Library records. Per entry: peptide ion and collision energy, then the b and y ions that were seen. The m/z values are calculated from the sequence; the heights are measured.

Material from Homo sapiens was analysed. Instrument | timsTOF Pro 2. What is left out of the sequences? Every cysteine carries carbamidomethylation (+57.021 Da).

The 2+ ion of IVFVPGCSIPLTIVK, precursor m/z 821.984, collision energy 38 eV
• 213.160[11] (b2)
• 359.265[11] (y3)
• 360.228[100] (b3)
• 459.297[40] (b4)
• 460.313[1] (y4)
• 556.349[19] (b5)
• 613.371[8] (b6)
• 670.450[23] (y6)
• 773.401[6] (b7)
• 783.534[9] (y7)
• 860.433[6] (b8)
• 870.566[13] (y8)
• 973.518[7] (b9)
• 1030.597[5] (y9)
• 1070.570[7] (b10)
• 1087.618[13] (y10)
• 1184.671[99] (y11)
• 1283.739[9] (y12)
• 1284.702[2] (b12)
• 1430.808[5] (y13)
• 1496.854[7] (b14)
• 1529.876[4] (y14)

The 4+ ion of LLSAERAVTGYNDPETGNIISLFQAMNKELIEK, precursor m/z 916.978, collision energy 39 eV
• 227.175[54] (b2)
• 471.274[100] (b9++)
• 499.785[87] (b10++)
• 581.317[62] (b11++)
• 670.388[81] (b6)
• 675.858[51] (y11++)
• 695.852[93] (b13++)
• 741.425[61] (b7)
• 759.461[49] (y6)
• 775.916[65] (y13++)
• 808.899[79] (b15++)
• 832.458[59] (y14++)
• 840.494[30] (b8)
• 859.423[81] (b16++)
• 873.504[46] (y7)
• 889.000[54] (y15++)
• 941.541[15] (b9)
• 974.532[37] (y17++)
• 998.563[7] (b10)
• 1004.544[36] (y8)
• 1025.056[57] (y18++)
• 1075.582[59] (y9)
• 1089.577[28] (y19++)
• 1138.104[64] (y20++)
• 1161.626[15] (b11)
• 1195.617[33] (y21++)
• 1252.639[22] (y22++)
• 1275.669[38] (b12)
• 1390.696[25] (b13)

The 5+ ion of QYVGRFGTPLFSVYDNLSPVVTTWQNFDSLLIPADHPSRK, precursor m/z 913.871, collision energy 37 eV
• 560.301[33] (b10++)
• 567.325[30] (y10++)
• 604.320[13] (b5)
• 624.358[21] (y5)
• 633.835[23] (b11++)
• 667.383[36] (y12++)
• 677.351[30] (b12++)
• 724.896[30] (y13++)
• 798.431[38] (y14++)
• 810.422[3] (y7)
• 855.452[24] (y15++)
• 865.930[31] (b15++)
• 907.474[44] (y8)
• 909.458[28] (b8)
• 919.481[34] (y16++)
• 922.952[35] (b16++)
• 979.494[26] (b17++)
• 1012.521[37] (y17++)
• 1023.010[27] (b18++)
• 1063.045[100] (y18++)
• 1113.569[25] (y19++)
• 1119.595[8] (b10)
• 1121.071[27] (b20++)
• 1261.164[30] (y22++)
• 1304.680[7] (y23++)

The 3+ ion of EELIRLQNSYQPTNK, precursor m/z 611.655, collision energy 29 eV
• 230.132[71] (y4++)
• 259.092[36] (b2)
• 261.156[44] (y2)
• 362.203[40] (y3)
• 372.177[41] (b3)
• 375.693[54] (y6++)
• 419.209[22] (y7++)
• 459.256[69] (y4)
• 476.230[63] (y8++)
• 498.777[44] (b8++)
• 587.315[78] (y5)
• 596.801[28] (y10++)
• 641.362[56] (b5)
• 674.852[89] (y11++)
• 731.394[61] (y12++)
• 750.378[51] (y6)
• 754.446[46] (b6)
• 787.936[100] (y13++)
• 837.410[64] (y7)
• 882.504[52] (b7)
• 951.453[43] (y8)
• 996.547[4] (b8)
• 1083.579[4] (b9)
• 1246.643[20] (b10)
• 1374.701[11] (b11)

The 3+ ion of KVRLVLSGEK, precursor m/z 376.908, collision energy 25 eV
• 333.177[92] (y3)
• 420.209[100] (y4)
• 427.285[98] (b8++)
• 451.277[89] (y8++)
• 497.356[59] (b4)
• 500.811[98] (y9++)
• 533.293[82] (y5)
• 596.424[55] (b5)
• 632.361[40] (y6)
• 709.508[65] (b6)
• 796.540[47] (b7)
• 853.562[63] (b8)